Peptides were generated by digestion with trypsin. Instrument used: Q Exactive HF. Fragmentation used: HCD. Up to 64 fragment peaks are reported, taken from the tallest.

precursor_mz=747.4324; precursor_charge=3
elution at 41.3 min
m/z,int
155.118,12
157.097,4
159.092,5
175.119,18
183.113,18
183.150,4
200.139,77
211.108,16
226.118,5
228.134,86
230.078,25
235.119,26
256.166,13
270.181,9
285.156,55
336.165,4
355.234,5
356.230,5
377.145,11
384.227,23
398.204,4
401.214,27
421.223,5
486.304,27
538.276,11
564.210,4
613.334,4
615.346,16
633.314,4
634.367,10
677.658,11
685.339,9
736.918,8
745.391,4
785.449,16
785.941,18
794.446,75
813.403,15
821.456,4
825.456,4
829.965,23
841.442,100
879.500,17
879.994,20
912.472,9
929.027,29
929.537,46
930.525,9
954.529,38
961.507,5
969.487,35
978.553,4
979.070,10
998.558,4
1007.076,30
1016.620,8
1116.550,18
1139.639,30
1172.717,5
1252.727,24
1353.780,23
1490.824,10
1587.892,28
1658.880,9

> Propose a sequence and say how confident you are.
NLGVVVAPHTLK[Carbamidomethyl]LPEEPITR
Confidence: strong, 90%
Other contenders: none found

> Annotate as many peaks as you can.
841.44 (y7); 228.13 (b2); 200.14 (a2); 794.45 (y13²⁺); 285.16 (b3); 954.53 (y8); 1139.64 (y9); 1007.08 (y18²⁺); 929.03 (y16²⁺); 1587.89 (y13); 486.30 (y4); 235.12 (internal-PH); 1252.73 (y10); 1353.78 (y11); 384.23 (b4); 829.97 (y14²⁺); 879.99 (y15²⁺ 13C); 175.12 (y1); 785.94 (y13-NH3²⁺); 879.50 (y15²⁺); 211.11 (b2-NH3); 615.35 (y5); 785.45 (y13-H2O²⁺); 256.17 (internal-GVV); 634.37 (internal-PHTLK[Carbamidomethyl]); 1490.82 (y12); 270.18 (internal-LGV); 736.92 (y12-H2O²⁺); 355.23 (internal-GVVV); 356.23 (a4); 421.22 (y7²⁺); 998.56 (y18-NH3²⁺); 336.17 (internal-PHT); 978.55 (y17²⁺); 821.46 (y14-NH3²⁺); 157.10 (internal-GV)

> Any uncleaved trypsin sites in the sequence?
No, none.